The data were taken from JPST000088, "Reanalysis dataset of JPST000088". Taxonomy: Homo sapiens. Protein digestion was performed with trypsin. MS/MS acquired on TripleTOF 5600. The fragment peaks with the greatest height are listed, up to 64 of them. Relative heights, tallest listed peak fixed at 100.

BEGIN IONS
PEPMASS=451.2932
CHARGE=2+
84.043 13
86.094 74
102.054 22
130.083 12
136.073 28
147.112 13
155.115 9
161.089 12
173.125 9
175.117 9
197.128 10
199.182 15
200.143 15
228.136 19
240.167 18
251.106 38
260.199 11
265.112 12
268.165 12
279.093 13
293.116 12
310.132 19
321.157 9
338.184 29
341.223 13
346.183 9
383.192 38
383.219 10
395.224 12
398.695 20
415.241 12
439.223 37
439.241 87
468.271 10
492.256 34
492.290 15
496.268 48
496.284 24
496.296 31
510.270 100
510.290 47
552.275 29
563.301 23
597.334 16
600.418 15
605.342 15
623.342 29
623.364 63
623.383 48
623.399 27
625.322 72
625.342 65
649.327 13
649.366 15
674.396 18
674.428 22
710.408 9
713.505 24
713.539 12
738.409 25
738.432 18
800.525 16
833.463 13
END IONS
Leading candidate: TSLNILIK [90%]
Modifications: none
Formula: C41H76N10O12
Calculated monoisotopic mass: 900.5644 Da
Precursor mass error: +8.2 ppm
Matched intensity: 12%
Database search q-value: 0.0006
Source protein: CD109 antigen (CD109, Q6YHK3)
Organism: Homo sapiens
Measured neutral mass: 900.572 Da
Residues whose order the peaks leave open: N4-L6
Fragment assignments:
ion	m/z
imm. L/I	86.09
y6	713.51
b7-NH3	738.43
y7	800.53
y5	600.42
y1	147.11
a2	161.09
y2	260.20